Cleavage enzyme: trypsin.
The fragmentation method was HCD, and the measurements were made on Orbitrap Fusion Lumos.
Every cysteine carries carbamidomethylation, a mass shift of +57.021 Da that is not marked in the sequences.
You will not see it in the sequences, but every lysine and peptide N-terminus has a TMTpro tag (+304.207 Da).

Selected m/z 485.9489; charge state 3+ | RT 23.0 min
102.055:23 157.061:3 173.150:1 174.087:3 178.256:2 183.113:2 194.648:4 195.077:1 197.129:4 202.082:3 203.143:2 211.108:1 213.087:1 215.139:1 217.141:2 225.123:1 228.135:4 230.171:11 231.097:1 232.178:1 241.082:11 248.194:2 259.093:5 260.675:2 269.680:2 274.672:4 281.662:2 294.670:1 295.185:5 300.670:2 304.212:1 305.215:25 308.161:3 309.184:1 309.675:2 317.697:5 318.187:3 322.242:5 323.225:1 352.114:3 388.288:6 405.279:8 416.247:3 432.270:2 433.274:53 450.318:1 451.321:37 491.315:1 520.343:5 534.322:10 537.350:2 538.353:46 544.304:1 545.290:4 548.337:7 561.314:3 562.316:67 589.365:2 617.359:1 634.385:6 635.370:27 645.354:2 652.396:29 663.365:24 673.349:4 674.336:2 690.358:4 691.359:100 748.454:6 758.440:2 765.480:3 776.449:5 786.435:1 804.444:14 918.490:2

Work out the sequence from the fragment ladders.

Neutral precursor mass: 1454.825 Da, from m/z 485.9489 at charge 3+.

Starting from water plus a proton (19.018), the y series reads from the C-terminus:
y1 451.321: +432.303 = K(+304.21)
y2 538.353: +87.032 = S
y3 652.396: +114.043 = N
y4 765.480: +113.084 = L/I
MH+ exceeds the last y ion by 690.35, corresponding to a gap that this step does not resolve

b series | from N-terminus | start H+ (1.007):
b1 433.274: +432.267 = Q with the terminal +304.21
b2 562.316: +129.042 = E
b3 691.359: +129.043 = E
b4 804.444: +113.085 = L/I
b5 918.490: +114.046 = N
MH+ minus water minus the last b ion: 519.33 = a gap, perhaps K(+304.21) + S

This spectrum was matched to QEELNSK, which has a computed mass of 1454.823 Da. Note that the steps do not separate L from I.

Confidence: firm, 99%
Peak assignments: E immonium (102.055), NS-CO internal (174.087), NS internal (202.082), LN internal (228.135), EE-CO internal (231.097), EE-H2O internal (241.082), EE internal (259.093), y2-H2O^2 (260.675), y2^2 (269.680), intact tag (305.215), y3-H2O^2 (317.697), y3-NH3^2 (318.187), a1 (405.279), b1 (433.274), y1 (451.321), y2-H2O (520.343), a2 (534.322), y2 (538.353), b2-H2O (544.304), b2-NH3 (545.290), b2 (562.316), y3-H2O (634.385), y3-NH3 (635.370), y3 (652.396), a3 (663.365), b3-H2O (673.349), b3-NH3 (674.336), b3 (691.359), y4-NH3 (748.454), y4 (765.480), a4 (776.449), b4-H2O (786.435), b4 (804.444), b5 (918.490)